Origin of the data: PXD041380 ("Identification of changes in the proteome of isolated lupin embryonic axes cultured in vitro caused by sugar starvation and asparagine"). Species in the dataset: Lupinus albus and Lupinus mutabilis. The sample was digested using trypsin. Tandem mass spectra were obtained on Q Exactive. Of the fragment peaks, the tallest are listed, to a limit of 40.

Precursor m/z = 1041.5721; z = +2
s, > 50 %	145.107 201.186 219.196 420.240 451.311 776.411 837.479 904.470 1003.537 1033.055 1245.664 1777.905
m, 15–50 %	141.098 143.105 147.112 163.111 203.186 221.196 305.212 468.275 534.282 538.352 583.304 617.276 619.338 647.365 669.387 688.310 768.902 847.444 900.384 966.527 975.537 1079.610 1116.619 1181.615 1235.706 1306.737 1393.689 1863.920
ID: (itraq8)-DNLEAGVIEPAMSK(itraq8)
Probability: 0.99
Alternatives: n/a
Error: +0.4 ppm
Explained intensity: 51%
Order taken from the database: P10-A11, S13-K14
Fragment annotation: y(2) = 538.352, y(3) = 669.387, y(5) = 837.479, y(6) = 966.527, y(7) = 1079.610, y(9) = 1235.706, y(10) = 1306.737, b(1) = 420.240, b(2) = 534.282, b(3) = 647.365, b(4) = 776.411, b(5) = 847.444, b(6) = 904.470, b(7) = 1003.537, b(8) = 1116.619, b(9) = 1245.664, a(7) = 975.537, parent-NH3^2 = 1033.055, intact tag = 305.212